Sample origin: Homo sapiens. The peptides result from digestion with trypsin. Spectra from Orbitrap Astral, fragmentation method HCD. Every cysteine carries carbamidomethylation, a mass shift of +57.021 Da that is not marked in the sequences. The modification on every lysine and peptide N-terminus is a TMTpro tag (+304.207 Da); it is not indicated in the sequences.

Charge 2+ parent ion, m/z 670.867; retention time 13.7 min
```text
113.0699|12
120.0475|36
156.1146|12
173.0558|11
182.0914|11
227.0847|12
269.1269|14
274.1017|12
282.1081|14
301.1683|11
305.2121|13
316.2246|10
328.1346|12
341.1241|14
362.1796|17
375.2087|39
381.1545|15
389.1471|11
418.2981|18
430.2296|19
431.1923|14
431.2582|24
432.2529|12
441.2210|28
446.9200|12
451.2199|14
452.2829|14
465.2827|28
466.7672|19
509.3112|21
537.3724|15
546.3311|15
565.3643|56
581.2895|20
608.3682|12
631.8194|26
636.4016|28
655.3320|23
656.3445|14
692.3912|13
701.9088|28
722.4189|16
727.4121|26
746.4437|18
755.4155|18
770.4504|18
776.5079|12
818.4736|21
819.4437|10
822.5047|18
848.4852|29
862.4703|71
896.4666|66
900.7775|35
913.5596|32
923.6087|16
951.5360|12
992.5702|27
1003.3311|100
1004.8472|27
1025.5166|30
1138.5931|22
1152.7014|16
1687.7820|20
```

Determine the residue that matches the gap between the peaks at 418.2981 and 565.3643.
The spacing of 147.0662 matches phenylalanine (F), whose residue mass is 147.0684.

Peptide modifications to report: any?
No modifications to list.

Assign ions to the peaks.
316.22: y3, 418.30: b1, 565.36: b2, 896.47: b5, 1025.52: b6, 1138.59: b7, 537.37: a2, 305.21: cleaved tag

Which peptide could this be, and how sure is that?
IFDSEEILA
Assignment confidence: 0.98
Other candidates: none

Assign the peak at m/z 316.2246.
m/z 316.2246 is labelled y3, which refers to the last 3 residues (ILA), charge 1+.